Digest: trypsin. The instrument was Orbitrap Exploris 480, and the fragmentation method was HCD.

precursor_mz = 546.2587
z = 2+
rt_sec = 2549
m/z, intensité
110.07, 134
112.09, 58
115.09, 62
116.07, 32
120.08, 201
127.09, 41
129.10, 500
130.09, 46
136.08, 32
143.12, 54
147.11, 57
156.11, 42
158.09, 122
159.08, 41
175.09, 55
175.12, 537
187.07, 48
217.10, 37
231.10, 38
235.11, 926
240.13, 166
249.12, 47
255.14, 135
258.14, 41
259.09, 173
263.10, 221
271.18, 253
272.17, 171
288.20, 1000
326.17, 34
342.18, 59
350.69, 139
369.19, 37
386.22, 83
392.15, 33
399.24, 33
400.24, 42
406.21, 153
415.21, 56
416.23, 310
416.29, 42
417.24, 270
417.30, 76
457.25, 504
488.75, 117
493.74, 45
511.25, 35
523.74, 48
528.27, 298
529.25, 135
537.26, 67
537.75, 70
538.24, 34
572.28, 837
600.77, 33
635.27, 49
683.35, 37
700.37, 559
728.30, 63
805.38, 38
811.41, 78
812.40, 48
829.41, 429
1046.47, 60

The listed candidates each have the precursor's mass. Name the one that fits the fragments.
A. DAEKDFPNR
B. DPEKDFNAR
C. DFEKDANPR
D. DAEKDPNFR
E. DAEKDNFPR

Chosen: C (DFEKDANPR). Matched b and y ions per candidate: 4 for A, 2 for B, 13 for C, 3 for D and 4 for E.

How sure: confident
Ion assignments: 112.09 (imm(R-NH3)), 120.08 (imm(F)), 158.09 (y1-NH3), 159.08 (internal DA-CO), 175.12 (y1), 187.07 (internal DA), 235.11 (a2), 240.13 (internal EK-H2O), 255.14 (y2-NH3), 258.14 (internal EK), 263.10 (b2), 272.17 (y2), 342.18 (y6-NH3^2), 350.69 (y6^2), 369.19 (y3-NH3), 386.22 (y3), 392.15 (b3), 406.21 (y7-H2O^2), 415.21 (y7^2), 457.25 (y4), 488.75 (y8^2), 537.26 (precursor-H2O^2), 537.75 (precursor-NH3^2), 572.28 (y5), 635.27 (b5), 683.35 (y6-NH3), 700.37 (y6), 811.41 (y7-H2O), 829.41 (y7)